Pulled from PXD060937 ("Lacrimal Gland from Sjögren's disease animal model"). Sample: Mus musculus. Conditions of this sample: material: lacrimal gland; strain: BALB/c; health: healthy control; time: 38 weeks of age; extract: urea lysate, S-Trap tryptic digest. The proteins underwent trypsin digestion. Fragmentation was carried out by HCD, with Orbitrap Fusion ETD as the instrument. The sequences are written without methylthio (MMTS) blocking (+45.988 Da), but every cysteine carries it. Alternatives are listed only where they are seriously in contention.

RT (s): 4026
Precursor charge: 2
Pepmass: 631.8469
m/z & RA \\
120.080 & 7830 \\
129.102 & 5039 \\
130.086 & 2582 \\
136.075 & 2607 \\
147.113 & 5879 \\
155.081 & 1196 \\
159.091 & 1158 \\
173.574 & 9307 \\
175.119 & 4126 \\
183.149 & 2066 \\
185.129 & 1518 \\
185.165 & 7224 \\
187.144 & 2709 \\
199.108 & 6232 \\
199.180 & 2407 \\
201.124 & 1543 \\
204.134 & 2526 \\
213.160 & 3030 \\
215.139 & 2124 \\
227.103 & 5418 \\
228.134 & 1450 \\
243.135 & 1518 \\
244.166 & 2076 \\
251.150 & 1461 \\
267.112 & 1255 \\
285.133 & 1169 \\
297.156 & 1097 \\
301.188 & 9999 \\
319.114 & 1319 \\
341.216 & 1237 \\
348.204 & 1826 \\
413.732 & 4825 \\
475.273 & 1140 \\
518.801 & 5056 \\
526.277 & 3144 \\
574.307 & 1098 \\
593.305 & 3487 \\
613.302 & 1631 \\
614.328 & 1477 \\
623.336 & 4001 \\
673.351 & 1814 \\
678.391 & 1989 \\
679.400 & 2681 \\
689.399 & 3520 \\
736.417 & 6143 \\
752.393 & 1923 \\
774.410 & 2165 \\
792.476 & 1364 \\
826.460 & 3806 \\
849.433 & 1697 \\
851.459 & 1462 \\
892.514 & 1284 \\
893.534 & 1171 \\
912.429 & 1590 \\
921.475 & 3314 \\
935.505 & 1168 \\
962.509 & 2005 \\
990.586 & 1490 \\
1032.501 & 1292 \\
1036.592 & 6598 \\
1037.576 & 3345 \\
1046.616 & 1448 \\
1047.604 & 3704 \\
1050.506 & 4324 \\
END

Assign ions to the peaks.
* 147.113 = y1
* 204.134 = y2
* 301.188 = y3
* 689.399 = y6
* 826.460 = y7
* 413.732 = y7++
* 1036.592 = y9
* 518.801 = y9++
* 227.103 = b2
* 849.433 = b7
* 962.509 = b8
* 129.102 = y1-H2O
* 130.086 = y1-NH3
* 199.108 = a2
* 623.336 = p-NH3++
* 348.204 = int(PLH)
* 526.277 = int(LHFQ)
* 736.417 = int(PLHFQL)
* 120.080 = imm. F

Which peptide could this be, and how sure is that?
  PEPLHFQLPGK (high)